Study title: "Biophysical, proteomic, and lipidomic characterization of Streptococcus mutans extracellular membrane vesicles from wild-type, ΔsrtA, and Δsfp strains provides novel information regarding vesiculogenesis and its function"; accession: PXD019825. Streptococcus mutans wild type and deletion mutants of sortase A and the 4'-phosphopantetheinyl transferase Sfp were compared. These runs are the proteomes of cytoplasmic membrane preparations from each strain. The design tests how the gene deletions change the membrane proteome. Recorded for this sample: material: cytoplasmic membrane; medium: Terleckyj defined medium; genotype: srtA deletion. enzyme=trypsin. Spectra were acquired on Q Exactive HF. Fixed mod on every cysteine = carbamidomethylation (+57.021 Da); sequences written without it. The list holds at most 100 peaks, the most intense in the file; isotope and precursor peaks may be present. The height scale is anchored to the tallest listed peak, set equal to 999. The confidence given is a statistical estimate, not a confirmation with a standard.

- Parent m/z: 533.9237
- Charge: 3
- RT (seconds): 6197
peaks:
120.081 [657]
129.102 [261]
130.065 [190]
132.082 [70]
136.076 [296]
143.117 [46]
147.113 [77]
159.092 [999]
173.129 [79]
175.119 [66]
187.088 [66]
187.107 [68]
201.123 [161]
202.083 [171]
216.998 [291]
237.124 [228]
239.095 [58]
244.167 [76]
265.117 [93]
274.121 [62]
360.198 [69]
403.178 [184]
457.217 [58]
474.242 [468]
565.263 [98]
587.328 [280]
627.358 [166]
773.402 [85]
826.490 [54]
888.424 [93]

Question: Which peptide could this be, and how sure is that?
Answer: TYSNVFDWLNGQR 99%

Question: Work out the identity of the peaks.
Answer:
175.119: y1
360.198: y3
474.242: y4
587.328: y5
773.402: y6
888.424: y7
265.117: b2
565.263: b5
457.217: y4-NH3
237.124: a2
202.083: internal-SN
120.081: imm. F
136.076: imm. Y
159.092: imm. W

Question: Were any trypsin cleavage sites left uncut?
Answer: Zero.

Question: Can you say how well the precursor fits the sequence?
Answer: m/z calculated: 533.9232. Resulting error: +0.9 ppm.

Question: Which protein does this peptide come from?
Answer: YSIRK-type signal peptide-containing protein (IGS65_004230, A0AAX1K4H8), residues 712 to 724; the same sequence is also encoded elsewhere (other genes: 1).